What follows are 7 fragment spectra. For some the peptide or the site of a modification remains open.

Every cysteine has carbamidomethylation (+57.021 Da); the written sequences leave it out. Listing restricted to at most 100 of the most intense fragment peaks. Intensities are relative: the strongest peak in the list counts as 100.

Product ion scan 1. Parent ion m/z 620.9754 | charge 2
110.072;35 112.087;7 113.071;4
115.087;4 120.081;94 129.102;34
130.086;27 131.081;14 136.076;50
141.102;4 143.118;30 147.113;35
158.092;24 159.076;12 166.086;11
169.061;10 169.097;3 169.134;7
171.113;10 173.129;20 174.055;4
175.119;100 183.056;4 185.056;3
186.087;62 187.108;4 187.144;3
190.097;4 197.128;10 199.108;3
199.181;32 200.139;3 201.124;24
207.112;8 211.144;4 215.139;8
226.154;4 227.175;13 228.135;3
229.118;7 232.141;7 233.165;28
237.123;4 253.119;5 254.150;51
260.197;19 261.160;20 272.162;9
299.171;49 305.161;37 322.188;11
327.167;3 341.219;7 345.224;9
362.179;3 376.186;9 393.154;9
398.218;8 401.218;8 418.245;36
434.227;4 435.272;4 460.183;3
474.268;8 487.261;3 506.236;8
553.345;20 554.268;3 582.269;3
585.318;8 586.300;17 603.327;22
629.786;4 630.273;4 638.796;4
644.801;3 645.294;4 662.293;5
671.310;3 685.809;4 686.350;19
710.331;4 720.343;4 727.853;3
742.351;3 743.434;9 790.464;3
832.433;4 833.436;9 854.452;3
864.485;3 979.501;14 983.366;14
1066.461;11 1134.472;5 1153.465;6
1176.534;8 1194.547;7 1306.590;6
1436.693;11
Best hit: no reliable match

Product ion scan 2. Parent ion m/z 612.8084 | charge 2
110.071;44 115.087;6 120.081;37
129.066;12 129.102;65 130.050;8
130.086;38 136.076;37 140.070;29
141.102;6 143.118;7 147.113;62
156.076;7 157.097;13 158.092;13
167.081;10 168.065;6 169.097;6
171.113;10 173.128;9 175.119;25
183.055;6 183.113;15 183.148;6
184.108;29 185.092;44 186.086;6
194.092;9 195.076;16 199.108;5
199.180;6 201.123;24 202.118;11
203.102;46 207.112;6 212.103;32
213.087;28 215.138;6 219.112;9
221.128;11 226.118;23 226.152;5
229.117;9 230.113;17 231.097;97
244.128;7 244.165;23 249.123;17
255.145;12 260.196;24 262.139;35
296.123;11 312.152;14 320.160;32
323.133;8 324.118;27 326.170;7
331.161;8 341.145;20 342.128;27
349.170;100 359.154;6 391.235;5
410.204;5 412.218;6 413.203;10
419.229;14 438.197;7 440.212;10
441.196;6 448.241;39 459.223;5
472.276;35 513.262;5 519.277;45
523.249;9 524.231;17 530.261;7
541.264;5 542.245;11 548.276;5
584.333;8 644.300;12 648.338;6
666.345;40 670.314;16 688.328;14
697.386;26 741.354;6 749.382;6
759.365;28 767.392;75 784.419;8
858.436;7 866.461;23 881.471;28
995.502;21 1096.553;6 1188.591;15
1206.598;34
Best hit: QTKIFDTEDK
Certainty: 60%
Also possible: anything else [40%]
Ion assignments: 147.113 [y1] | 262.139 [y2] | 995.502 [y8] | 1096.553 [y9] | 230.113 [b2] | 129.102 [y1-18] | 130.086 [y1-17] | 244.128 [y2-18] | 212.103 [b2-18] | 213.087 [b2-17] | 202.118 [a2] | 120.081 [immonium F]

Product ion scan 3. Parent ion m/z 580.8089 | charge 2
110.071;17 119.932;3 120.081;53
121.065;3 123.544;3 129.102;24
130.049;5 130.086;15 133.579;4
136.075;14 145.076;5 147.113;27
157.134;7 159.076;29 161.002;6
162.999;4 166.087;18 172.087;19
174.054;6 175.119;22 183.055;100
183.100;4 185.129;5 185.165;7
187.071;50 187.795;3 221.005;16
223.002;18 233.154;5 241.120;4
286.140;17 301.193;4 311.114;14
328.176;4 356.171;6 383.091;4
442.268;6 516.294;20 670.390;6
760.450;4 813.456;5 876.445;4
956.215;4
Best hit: unidentified

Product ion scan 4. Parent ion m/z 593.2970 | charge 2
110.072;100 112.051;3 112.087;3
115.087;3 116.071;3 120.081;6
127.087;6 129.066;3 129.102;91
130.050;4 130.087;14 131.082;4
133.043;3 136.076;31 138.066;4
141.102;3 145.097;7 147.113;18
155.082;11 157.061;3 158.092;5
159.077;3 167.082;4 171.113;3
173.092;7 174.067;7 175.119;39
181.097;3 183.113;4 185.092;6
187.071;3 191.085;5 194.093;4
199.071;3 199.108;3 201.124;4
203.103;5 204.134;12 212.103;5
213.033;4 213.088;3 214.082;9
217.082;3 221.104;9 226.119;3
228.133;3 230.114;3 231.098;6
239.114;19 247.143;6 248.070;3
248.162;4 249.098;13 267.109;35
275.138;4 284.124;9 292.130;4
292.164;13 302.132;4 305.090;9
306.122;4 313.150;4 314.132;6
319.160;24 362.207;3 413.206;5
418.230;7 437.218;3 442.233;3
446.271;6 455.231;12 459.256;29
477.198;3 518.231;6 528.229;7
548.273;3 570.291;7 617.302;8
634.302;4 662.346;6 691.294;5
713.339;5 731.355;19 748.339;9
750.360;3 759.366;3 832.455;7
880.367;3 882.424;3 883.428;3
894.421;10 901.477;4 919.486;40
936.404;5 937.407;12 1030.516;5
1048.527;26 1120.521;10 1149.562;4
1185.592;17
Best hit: HESGLSESLAR
Certainty: 95%
Also possible: nothing close
Monoisotopic mass: 1184.5786 Da | Backbone bonds with an ion: 6 of 10 | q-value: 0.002
Ion assignments: 175.119 [y1] | 446.271 [y4] | 662.346 [y6] | 832.455 [y8] | 919.486 [y9] | 1048.527 [y10] | 267.109 [b2] | 158.092 [y1-17] | 901.477 [y9-18] | 1030.516 [y10-18] | 249.098 [b2-18] | 239.114 [a2] | 1185.592 [parent] | 110.072 [immonium H] | 112.087 [immonium R-17]

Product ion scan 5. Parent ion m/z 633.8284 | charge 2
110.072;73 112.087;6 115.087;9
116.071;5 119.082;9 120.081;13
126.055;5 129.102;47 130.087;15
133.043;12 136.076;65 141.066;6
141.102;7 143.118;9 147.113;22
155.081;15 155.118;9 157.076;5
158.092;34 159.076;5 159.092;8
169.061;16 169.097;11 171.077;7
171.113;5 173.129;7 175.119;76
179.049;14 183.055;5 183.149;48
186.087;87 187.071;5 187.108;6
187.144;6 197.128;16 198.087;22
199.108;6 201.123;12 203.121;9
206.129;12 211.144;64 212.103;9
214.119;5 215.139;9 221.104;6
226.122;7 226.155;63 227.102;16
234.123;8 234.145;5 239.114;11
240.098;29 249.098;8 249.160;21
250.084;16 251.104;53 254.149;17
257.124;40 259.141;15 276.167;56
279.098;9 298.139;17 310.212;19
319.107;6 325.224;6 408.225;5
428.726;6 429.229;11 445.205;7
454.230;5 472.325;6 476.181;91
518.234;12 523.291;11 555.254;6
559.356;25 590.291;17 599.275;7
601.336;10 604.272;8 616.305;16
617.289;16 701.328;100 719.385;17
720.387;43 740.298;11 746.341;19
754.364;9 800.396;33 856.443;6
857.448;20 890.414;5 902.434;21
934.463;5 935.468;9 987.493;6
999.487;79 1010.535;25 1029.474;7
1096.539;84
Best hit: unidentified

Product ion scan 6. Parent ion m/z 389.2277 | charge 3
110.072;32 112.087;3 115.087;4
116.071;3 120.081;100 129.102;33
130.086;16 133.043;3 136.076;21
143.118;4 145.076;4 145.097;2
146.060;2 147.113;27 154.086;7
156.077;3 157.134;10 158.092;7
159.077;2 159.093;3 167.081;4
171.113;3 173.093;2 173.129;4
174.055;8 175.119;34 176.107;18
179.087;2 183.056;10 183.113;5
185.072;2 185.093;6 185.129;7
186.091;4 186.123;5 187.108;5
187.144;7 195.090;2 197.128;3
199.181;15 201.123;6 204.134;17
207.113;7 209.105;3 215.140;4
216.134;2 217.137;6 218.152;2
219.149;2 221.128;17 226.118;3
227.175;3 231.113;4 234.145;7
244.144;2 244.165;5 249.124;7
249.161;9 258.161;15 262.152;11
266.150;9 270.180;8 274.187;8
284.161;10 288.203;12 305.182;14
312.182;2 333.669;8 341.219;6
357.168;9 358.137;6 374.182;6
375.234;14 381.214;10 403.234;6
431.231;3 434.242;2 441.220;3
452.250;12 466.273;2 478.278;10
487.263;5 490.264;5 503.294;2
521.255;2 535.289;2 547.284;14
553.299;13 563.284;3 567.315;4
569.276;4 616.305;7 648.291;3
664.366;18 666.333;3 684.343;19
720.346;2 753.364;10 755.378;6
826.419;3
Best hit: unidentified

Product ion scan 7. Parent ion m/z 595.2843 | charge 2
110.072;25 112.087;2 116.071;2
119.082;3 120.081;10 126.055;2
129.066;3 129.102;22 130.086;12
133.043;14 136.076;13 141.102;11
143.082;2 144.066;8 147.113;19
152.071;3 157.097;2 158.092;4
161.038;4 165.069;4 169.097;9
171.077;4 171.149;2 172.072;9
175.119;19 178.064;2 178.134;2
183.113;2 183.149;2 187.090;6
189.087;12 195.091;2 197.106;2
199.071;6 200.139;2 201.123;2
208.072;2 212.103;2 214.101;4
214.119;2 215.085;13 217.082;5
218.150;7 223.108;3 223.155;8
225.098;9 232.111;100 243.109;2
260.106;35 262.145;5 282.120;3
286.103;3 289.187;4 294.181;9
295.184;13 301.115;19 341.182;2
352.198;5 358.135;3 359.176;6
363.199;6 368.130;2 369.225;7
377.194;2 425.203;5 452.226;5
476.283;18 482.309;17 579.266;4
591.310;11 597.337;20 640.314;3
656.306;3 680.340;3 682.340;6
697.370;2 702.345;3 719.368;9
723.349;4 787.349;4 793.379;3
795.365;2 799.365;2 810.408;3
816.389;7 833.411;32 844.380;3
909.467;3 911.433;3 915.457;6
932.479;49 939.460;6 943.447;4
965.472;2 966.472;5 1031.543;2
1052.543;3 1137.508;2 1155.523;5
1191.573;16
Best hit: SHGIDLDYNR
Certainty: 65%
Also possible: anything else [35%]
Ion assignments: 175.119 [y1] | 452.226 [y3] | 680.340 [y5] | 795.365 [y6] | 965.472 [y8] | 225.098 [b2] | 282.120 [b3] | 158.092 [y1-17] | 377.194 [b4-18] | 197.106 [a2] | 110.072 [immonium H] | 112.087 [immonium R-17] | 136.076 [immonium Y]

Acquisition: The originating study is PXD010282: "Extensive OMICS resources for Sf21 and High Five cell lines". Organisms in this study: Spodoptera frugiperda and Trichoplusia ni. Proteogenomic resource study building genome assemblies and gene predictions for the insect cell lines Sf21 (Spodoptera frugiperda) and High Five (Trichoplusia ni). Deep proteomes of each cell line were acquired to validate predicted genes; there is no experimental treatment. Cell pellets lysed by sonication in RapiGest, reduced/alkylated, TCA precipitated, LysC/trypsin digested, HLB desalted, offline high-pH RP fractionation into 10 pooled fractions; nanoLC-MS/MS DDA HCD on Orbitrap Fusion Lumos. The proteins were cleaved with trypsin. Peaks come from MaxQuant's processed lists, in which most multiply charged fragments are given as 1+.